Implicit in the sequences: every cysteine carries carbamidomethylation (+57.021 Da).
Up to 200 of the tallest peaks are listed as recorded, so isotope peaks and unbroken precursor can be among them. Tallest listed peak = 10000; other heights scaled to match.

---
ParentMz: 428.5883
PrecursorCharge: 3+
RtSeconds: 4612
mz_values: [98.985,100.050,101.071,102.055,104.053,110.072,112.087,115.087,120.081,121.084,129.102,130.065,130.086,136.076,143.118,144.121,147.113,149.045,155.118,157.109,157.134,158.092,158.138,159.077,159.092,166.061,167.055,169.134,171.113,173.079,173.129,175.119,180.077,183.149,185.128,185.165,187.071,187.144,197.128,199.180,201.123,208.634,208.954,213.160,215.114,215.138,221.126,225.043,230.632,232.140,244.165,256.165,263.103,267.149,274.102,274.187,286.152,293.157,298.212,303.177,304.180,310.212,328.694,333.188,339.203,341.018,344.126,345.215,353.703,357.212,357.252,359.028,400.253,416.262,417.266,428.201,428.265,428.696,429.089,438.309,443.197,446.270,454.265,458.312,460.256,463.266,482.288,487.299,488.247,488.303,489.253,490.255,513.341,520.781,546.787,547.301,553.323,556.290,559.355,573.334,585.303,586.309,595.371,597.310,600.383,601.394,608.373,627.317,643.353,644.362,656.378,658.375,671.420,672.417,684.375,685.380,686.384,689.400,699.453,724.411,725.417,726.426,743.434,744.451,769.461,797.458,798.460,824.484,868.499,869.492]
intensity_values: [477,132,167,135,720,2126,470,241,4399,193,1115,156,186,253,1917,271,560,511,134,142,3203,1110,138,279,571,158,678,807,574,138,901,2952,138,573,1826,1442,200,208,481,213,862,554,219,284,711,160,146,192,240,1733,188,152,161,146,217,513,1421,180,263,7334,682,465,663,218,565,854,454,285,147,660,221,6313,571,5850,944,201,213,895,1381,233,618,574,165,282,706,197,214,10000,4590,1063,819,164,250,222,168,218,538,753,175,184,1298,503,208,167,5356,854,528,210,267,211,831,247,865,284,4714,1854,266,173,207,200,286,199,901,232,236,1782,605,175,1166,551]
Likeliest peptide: KLDMPVLAIAGR
Conf.: 0.99
Competing matches: none close
Modifications: none | Monoisotopic mass: 1282.7431 Da | Intensity explained: 57% | Backbone bonds with an ion: 8 of 11 | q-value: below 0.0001 | Observed mass: 1282.743 Da
Assigned peaks:
487.299,y5+
303.177,y3+
416.262,y4+
600.383,y6+
684.375,b6+
157.134,int(LA-CO)
175.119,y1+
685.380,b6+ isotope
185.128,int(LA)
797.458,b7+
232.140,y2+
185.165,int(VL-CO)
286.152,y3-NH3+
585.303,b5+
868.499,b8+
158.092,y1-NH3+
488.303,y5+ isotope
417.266,y4+ isotope
656.378,a6+
169.134,int(PV-CO)
104.053,immonium M
215.114,y2-NH3+
304.180,y3+ isotope
357.212,b3+
443.197,int(DMPV)
798.460,b7+ isotope
339.203,b3-H2O+
208.634,y4++
586.309,b5+ isotope
197.128,int(PV)
112.087,immonium R-NH3
310.212,int(PVL)
344.126,int(DMP)
213.160,int(VL)
686.384,b6+ 2nd isotope
298.212,int(LAI)
769.461,a7+
482.288,b9-H2O++
699.453,y7+
293.157,b5++
256.165,int(AIA)
157.109,y1-H2O+
158.138,int(LA-CO) isotope

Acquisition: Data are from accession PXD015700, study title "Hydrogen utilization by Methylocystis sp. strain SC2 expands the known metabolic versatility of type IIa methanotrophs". Sample from Methylocystis hydrogenophila. Sample conditions: strain: SC2; material: cells. The peptides result from digestion with trypsin. The data come from Q Exactive.